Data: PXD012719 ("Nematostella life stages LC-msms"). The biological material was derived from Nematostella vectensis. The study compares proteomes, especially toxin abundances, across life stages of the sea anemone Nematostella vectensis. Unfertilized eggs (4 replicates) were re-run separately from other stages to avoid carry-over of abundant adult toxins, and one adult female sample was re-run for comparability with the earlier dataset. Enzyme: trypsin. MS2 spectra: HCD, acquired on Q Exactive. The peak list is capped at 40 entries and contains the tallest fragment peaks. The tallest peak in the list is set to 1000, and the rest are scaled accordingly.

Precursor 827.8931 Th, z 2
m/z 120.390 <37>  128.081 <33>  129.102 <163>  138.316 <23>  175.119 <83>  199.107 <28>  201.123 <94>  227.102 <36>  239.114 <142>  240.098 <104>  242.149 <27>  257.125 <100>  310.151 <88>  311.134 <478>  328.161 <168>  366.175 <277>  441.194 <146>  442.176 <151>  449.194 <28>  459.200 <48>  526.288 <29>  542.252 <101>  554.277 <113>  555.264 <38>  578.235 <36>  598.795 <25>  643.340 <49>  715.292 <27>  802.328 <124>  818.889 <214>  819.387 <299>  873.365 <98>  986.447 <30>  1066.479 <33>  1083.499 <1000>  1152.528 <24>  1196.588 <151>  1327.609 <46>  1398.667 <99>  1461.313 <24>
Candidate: QQAMLPIASHENC[+57.0215]R 0.99
Theoretical neutral mass: 1653.7715 Da
Precursor error: +0.1 ppm
Intensity explained: 82%
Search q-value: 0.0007
What each peak is:
1083.499,y(9)
311.134,b(3)-17
819.387,parent-17^2+
818.889,parent-18^2+
328.161,b(3)
442.176,b(4)-17
1196.588,y(10)
441.194,b(4)-18
239.114,b(2)-18
802.328,y(6)
554.277,b(5)-18
240.098,b(2)-17
542.252,y(9)^2+
257.125,b(2)
1398.667,y(12)
873.365,y(7)
310.151,b(3)-18
175.119,y(1)
459.200,b(4)
1327.609,y(11)
555.264,b(5)-17
578.235,y(4)
1066.479,y(9)-17
986.447,y(8)
449.194,y(3)
715.292,y(5)
598.795,y(10)^2+